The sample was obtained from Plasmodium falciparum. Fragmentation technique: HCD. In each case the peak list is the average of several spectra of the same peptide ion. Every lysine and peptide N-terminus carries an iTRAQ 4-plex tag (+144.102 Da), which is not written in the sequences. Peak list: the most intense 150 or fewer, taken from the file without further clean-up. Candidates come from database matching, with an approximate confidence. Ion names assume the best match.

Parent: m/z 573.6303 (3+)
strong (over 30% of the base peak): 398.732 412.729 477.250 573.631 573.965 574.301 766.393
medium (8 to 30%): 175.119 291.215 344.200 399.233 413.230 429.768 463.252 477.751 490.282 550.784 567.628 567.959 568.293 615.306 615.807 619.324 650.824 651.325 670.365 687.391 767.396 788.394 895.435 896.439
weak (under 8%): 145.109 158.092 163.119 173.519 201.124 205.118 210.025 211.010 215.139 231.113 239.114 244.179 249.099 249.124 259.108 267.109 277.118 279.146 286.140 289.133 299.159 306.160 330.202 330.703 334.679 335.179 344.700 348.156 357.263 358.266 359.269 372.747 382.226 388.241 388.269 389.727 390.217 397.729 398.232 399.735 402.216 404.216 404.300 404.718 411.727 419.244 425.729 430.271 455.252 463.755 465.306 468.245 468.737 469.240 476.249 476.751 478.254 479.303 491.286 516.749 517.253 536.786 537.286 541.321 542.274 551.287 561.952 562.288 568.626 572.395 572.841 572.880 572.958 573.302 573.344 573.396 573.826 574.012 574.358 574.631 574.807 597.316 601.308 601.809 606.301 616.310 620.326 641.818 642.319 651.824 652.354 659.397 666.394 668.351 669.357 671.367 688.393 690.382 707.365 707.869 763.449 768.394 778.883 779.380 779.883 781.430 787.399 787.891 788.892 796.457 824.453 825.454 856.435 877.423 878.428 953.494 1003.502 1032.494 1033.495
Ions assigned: 175.119 [y1+], 306.160 [y2+], 419.244 [y3+], 490.282 [y4+], 619.324 [y5+], 766.393 [y6+], 895.435 [y7+], 1032.494 [y8+], 516.749 [y8++], 388.241 [b2+], 687.391 [b5+], 344.200 [b5++], 824.453 [b6+], 412.729 [b6++], 953.494 [b7+], 477.250 [b7++], 550.784 [b8++], 615.306 [b9++], 650.824 [b10++], 707.365 [b11++], 158.092 [y1-NH3+], 289.133 [y2-NH3+], 402.216 [y3-NH3+], 601.308 [y5-H2O+], 877.423 [y7-H2O+], 541.321 [b4-NH3+], 670.365 [b5-NH3+], 404.216 [b6-NH3++], 468.245 [b7-H2O++], 468.737 [b7-NH3++], 542.274 [b8-NH3++], 606.301 [b9-H2O++], 641.818 [b10-H2O++], 659.397 [a5+], 796.457 [a6+], 567.628 [parent-H2O+++], 567.959 [parent-NH3+++], 573.631 [parent+++], 239.114 [int(EH-CO)], 249.099 [int(EH-H2O)], 249.124 [int(EF-CO)], 259.108 [int(EF-H2O)], 267.109 [int(EH)], 277.118 [int(EF)], 348.156 [int(FEA)], 145.109 [cleaved tag], 344.700 [b5++ iso1], 404.718 [b6-NH3++ iso1], 413.230 [b6++ iso1], 469.240 [b7-NH3++ iso1], 477.751 [b7++ iso1], 478.254 [b7++ iso2], 491.286 [y4+ iso1], 517.253 [y8++ iso1], 551.287 [b8++ iso1], 568.293 [parent-NH3+++ iso1], 568.626 [parent-NH3+++ iso2], 573.965 [parent+++ iso1], 574.301 [parent+++ iso2], 574.631 [parent+++ iso3], 615.807 [b9++ iso1], 616.310 [b9++ iso2], 620.326 [y5+ iso1], 642.319 [b10-H2O++ iso1], 651.325 [b10++ iso1], 651.824 [b10++ iso2], 671.367 [b5-NH3+ iso1], 688.393 [b5+ iso1], 707.869 [b11++ iso1], 767.396 [y6+ iso1], 768.394 [y6+ iso2], 825.454 [b6+ iso1], 878.428 [y7-H2O+ iso1], 896.439 [y7+ iso1], 1033.495 [y8+ iso1]
Suggested sequence: SRLGEHEFEALMR (confidence 99%)
PTMs: only the fixed ones; Intensity explained: 73%; Bonds covered: 9 of 12; Order taken from the database: S1-R2, L3-E5